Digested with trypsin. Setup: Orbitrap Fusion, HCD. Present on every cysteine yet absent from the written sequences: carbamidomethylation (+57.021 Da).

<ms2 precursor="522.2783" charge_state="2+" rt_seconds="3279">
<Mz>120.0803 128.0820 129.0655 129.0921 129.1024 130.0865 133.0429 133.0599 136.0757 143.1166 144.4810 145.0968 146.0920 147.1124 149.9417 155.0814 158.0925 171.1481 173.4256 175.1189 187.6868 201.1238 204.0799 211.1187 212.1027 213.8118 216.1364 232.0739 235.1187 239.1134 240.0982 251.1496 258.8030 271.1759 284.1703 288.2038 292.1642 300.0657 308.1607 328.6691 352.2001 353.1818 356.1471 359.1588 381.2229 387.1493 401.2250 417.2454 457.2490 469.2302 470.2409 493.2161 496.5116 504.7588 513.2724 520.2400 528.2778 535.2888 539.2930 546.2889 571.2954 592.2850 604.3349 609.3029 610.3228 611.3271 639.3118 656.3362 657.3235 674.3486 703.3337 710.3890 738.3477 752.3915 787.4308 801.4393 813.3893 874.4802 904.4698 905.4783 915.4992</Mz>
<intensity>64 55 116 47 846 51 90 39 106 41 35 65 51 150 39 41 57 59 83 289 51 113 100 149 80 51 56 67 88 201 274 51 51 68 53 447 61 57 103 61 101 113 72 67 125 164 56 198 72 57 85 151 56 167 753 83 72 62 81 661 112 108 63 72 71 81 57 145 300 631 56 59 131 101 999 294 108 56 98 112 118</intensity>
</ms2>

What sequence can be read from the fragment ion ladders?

Precursor at m/z 522.2783 and 2+, hence neutral mass 1042.542 Da.

y series | from C-terminus | start H2O + H+ (19.018):
y1 175.1189: +156.1011 = R
y2 288.2038: +113.0849 = L/I
y3 417.2454: +129.0416 = E
y4 546.2889: +129.0435 = E
y5 674.3486: +128.0597 = Q
y6 787.4308: +113.0822 = L/I
y7 915.4992: +128.0684 = Q
Step from the final y ion to the whole peptide (MH+): 128.05 = Q

With a calculated mass of 1042.541 Da, QQLQEELR is the matched peptide. The ladders do not distinguish L from I.

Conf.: 99%
Peak labels: 158.0925 [y1-17]; 175.1189 [y1]; 239.1134 [b2-18]; 240.0982 [b2-17]; 271.1759 [y2-17]; 288.2038 [y2]; 328.6691 [y5-18(2+)]; 352.2001 [b3-18]; 353.1818 [b3-17]; 387.1493 [internal-QEE]; 417.2454 [y3]; 513.2724 [precursor-18(2+)]; 528.2778 [y4-18]; 546.2889 [y4]; 609.3029 [b5-18]; 656.3362 [y5-18]; 657.3235 [y5-17]; 674.3486 [y5]; 738.3477 [b6-18]; 787.4308 [y6]; 915.4992 [y7]